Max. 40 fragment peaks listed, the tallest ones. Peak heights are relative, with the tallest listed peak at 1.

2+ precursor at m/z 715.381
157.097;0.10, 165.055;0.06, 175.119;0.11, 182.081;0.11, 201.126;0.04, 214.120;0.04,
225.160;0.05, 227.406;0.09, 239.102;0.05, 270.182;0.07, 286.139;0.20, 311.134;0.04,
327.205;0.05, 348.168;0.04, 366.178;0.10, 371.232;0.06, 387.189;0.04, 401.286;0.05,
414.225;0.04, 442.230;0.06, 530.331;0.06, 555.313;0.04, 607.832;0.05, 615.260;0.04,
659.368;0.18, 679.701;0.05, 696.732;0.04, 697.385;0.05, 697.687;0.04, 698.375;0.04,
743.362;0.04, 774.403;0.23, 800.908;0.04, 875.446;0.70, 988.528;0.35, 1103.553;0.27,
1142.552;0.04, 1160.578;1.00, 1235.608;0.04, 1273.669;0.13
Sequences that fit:
1. GVIGDITDEELLR | very high, 99%
Calculated mass: 1428.7460 Da; Bond coverage: 11 of 12; Protein match: Potassium uptake protein, Trk family protein (SPD_0077, A0A0H2ZNB5); Measured neutral mass: 1428.747 Da; Stretches of unproven order: G1-V2
Peak annotations:
- 175.119: y1
- 401.286: y3
- 530.331: y4
- 659.368: y5
- 774.403: y6
- 875.446: y7
- 988.528: y8
- 1103.553: y9
- 1160.578: y10
- 1273.669: y11
- 157.097: b2
- 270.182: b3
- 327.205: b4
- 442.230: b5
- 555.313: b6
- 1142.552: b11
- 286.139: internal IGD
- 387.189: internal GDIT

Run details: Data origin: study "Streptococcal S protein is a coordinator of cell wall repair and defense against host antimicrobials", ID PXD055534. Species: Streptococcus pneumoniae D39. Digestion protease: trypsin. Acquired on Orbitrap Exploris 480.